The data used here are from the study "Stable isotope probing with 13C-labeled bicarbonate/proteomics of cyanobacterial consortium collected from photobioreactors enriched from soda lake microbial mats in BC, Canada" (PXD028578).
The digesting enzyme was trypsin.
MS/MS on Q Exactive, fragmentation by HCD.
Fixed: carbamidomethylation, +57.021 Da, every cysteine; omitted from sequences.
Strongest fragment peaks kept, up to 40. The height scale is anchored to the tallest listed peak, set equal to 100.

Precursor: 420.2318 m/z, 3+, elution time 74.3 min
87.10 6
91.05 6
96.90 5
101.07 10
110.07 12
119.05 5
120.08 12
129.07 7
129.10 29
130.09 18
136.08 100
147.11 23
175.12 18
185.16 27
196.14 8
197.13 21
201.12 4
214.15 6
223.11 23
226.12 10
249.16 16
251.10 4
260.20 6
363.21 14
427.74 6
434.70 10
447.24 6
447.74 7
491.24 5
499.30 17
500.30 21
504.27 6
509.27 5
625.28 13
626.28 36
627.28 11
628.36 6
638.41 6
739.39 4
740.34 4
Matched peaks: [(147.11, "y_1 +K"), (260.20, "y_2 +L"), (427.74, "y_7 2+"), (509.27, "y_8 2+ +Y"), (129.10, "y_1-H2O"), (130.09, "y_1-NH3"), (740.34, "b_6-H2O"), (434.70, "b_7-H2O 2+"), (491.24, "b_8-H2O 2+"), (101.07, "a_1"), (214.15, "a_2"), (110.07, "immonium H"), (136.08, "immonium Y")]
Possible sequences:
1. QIYSEHQILK, very high
Modifications: none
Mass error: +1.5 ppm
Matched intensity: 42%
Bond coverage: 4 of 9
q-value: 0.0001
Order taken from the database: Q1-I2, S4-I8